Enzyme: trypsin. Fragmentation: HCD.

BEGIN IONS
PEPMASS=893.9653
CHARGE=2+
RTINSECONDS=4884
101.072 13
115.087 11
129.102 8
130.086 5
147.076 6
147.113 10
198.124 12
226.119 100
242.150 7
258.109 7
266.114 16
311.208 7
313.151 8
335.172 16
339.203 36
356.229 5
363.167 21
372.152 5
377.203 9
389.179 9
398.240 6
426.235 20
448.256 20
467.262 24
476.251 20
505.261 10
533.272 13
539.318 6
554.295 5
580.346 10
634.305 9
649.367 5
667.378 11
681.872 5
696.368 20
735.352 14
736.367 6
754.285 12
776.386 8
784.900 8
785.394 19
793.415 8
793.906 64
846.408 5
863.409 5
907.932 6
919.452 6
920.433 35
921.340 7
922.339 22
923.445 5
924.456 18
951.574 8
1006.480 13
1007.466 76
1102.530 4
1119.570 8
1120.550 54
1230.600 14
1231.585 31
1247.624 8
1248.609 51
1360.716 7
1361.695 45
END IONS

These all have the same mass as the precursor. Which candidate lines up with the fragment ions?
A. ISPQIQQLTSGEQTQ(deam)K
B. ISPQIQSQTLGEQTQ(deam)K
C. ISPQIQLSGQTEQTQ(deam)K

The answer is C, ISPQIQLSGQTEQTQ(deam)K. Matched b and y ions: 11 for A, 11 for B and 15 for C.

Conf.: highly likely
Labelled peaks: [(101.07, "imm(Q)"), (129.10, "y1-18"), (130.09, "y1-17"), (147.11, "y1"), (198.12, "internal PQ-28"), (226.12, "internal PQ"), (242.15, "internal QI"), (258.11, "internal EQ"), (313.15, "internal SPQ"), (339.20, "internal PQI"), (377.20, "y3"), (398.24, "a4"), (426.24, "b4"), (467.26, "internal PQIQ"), (505.26, "y4"), (539.32, "b5"), (580.35, "internal PQIQL"), (634.31, "y5"), (649.37, "b6-18"), (667.38, "b6"), (735.35, "y6"), (736.37, "y13-18^2"), (784.90, "y14-18^2"), (785.39, "y14-17^2"), (793.91, "y14^2"), (863.41, "y7"), (920.43, "y8"), (1007.47, "y9"), (1102.53, "y10-18"), (1120.55, "y10"), (1230.60, "y11-18"), (1231.59, "y11-17"), (1248.61, "y11"), (1361.70, "y12")]